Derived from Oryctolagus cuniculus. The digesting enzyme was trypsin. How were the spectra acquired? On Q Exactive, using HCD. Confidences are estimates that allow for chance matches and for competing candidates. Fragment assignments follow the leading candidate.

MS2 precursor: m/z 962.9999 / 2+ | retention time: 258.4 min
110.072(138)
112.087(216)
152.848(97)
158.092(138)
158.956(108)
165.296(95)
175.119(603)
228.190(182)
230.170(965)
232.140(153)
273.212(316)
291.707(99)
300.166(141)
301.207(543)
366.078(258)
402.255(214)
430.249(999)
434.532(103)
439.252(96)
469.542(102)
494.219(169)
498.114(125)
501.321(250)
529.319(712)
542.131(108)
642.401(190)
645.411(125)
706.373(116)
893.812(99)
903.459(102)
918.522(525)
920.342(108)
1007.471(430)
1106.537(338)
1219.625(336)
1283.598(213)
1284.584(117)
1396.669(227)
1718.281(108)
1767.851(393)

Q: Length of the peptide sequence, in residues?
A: 15 residues.

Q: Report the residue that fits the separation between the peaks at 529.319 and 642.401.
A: The separation is 113.082, consistent with leucine or isoleucine (L/I) at residue mass 113.084.

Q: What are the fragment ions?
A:
m/z 175.119: y1
m/z 232.140: y2
m/z 494.219: y4
m/z 706.373: y6
m/z 918.522: y8
m/z 1283.598: y11
m/z 1396.669: y12
m/z 301.207: b1
m/z 430.249: b2
m/z 529.319: b3
m/z 642.401: b4
m/z 1007.471: b7
m/z 1106.537: b8
m/z 1219.625: b9
m/z 158.092: y1-NH3
m/z 273.212: a1
m/z 402.255: a2
m/z 501.321: a3
m/z 366.078: internal-TC[Methylthio]D
m/z 112.087: immonium R-NH3
m/z 230.170: tag ion

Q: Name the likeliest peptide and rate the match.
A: [TMT6plex]-AEVITC[Methylthio]DVLLVC[Methylthio]IGR
Estimated confidence: almost certain

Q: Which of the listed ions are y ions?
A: y1, y2, y4, y6, y8, y11 and y12.

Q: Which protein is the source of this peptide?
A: Dihydrolipoyl dehydrogenase (G1T7V5), residues 288 to 302 (other genes whose proteins hold it: 2).

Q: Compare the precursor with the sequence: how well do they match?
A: The error is -0.2 ppm, given a calculated m/z of 963.0001.

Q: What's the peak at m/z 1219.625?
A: m/z 1219.625 represents b9, namely the first 9 residues (AEVITCDVL), charge 1+.